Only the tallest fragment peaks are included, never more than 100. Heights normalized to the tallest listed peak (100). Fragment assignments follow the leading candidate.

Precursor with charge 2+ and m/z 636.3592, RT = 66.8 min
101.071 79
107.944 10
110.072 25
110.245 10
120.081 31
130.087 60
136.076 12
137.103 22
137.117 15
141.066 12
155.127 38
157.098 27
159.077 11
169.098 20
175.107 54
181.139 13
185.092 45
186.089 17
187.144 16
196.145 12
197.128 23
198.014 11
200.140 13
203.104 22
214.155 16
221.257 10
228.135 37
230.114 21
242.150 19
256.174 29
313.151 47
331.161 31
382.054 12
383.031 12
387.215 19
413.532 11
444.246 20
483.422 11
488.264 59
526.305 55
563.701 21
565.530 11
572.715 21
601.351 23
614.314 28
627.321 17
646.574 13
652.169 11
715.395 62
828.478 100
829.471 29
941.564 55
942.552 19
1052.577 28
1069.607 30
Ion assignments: y1 155.127, y2 256.174, y3 387.215, y4 488.264, y5 601.351, y6 715.395, y7 828.478, y8 941.564, y9 1069.607, b2 203.104, b3 331.161, b4 444.246, y1-H2O 137.117, y9-NH3 1052.577, y9-H2O++ 526.305, b2-H2O 185.092, b3-H2O 313.151, a2 175.107, internal IN-CO 200.140, internal QI-CO 214.155, internal IN 228.135, internal TQ 230.114, internal QI 242.150, immonium Q 101.071
Peptide matches:
1. TTQIINITMTK(+8) (confident)
Calculated monoisotopic mass: 1270.7046 Da | Precursor mass error: -0.6 ppm | Cleavages seen: 9 of 10 | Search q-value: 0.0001 | Source protein: Nuclear mitotic apparatus protein 1 (NUMA1, Q14980) | Position in protein: 1811-1821 | Taxon: Homo sapiens | Observed mass: 1270.704 Da

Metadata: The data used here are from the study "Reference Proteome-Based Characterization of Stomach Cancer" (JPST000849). The sample was prepared from Homo sapiens. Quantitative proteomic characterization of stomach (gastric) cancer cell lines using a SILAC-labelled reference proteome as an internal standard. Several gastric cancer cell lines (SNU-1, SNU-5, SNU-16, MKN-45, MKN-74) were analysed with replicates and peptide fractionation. Sample conditions: strain: SNU-1; material: cells; health: stomach cancer; fraction: fraction 7. The proteins had been digested by trypsin. Run on Q Exactive, fragmented with HCD.